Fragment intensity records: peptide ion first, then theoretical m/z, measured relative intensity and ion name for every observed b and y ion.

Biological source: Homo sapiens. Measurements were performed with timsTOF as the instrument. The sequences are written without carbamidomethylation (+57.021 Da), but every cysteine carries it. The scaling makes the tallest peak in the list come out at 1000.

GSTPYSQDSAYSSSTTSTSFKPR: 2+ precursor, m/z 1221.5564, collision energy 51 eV
[721.315, 1000] "b7"
[343.161, 970] "b4"
[1024.542, 838] "y9"
[272.172, 798] "y2"
[634.367, 737] "y5"
[1244.507, 323] "b12"
[1111.574, 242] "y10"

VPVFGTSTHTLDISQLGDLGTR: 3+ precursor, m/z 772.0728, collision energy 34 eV
[731.405, 1000] "y7"
[1010.011, 861] "y19^2"
[628.320, 777] "b12^2"
[618.321, 692] "y6"
[848.949, 692] "b16^2"
[936.477, 631] "y18^2"
[333.188, 600] "y3"
[1059.545, 592] "y20^2"
[728.378, 569] "b14^2"
[463.740, 516] "b9^2"
[446.272, 508] "y4"
[296.197, 454] "b3"
[946.495, 392] "y9"
[443.265, 292] "b4"
[1287.690, 269] "y12"
[859.463, 254] "y8"
[1059.579, 238] "y10"
[1108.071, 200] "y21^2"
[763.402, 161] "y14^2"
[561.299, 154] "y5"

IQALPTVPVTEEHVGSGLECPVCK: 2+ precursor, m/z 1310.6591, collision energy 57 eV
[663.295, 1000] "y5"
[426.271, 918] "b4"
[1106.497, 857] "y10"
[313.187, 612] "b3"
[723.440, 418] "b7"

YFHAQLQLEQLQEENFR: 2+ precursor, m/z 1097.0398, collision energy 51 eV
[760.378, 1000] "b6"
[448.198, 798] "b3"
[436.230, 675] "y3"
[935.458, 570] "y7"
[694.315, 438] "y5"
[565.273, 351] "y4"
[822.374, 316] "y6"
[647.294, 290] "b5"
[888.436, 175] "b7"

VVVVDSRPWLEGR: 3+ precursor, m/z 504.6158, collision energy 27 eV
[657.352, 1000] "y11^2"
[500.770, 951] "y8^2"
[706.886, 880] "y12^2"
[379.203, 618] "y6^2"
[607.817, 606] "y10^2"
[558.283, 530] "y9^2"
[757.399, 312] "y6"
[232.140, 290] "y2"
[755.441, 290] "b7"

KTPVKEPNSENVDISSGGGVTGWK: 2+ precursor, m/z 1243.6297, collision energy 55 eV
[761.394, 1000] "y8"
[848.426, 846] "y9"
[1323.690, 846] "b12"
[683.409, 769] "b6"
[1048.542, 415] "y11"

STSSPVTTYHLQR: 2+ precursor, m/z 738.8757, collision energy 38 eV
[416.262, 1000] "y3"
[716.384, 669] "y5"
[303.178, 357] "y2"
[553.320, 338] "y4"
[817.432, 318] "y6"
[1061.490, 306] "b10"
[918.479, 261] "y7"
[1114.600, 204] "y9"
[660.320, 191] "b7"
[1288.664, 64] "y11"

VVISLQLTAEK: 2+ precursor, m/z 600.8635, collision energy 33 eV
[889.499, 1000] "y8"
[1002.583, 817] "y9"
[802.467, 647] "y7"
[561.324, 448] "y5"
[689.383, 365] "y6"
[276.155, 242] "y2"
[448.240, 240] "y4"
[347.193, 236] "y3"
[399.260, 228] "b4"
[312.228, 141] "b3"
[1101.651, 141] "y10"
[640.403, 121] "b6"
[512.344, 97] "b5"
[753.487, 97] "b7"
[925.572, 95] "b9"
[854.535, 81] "b8"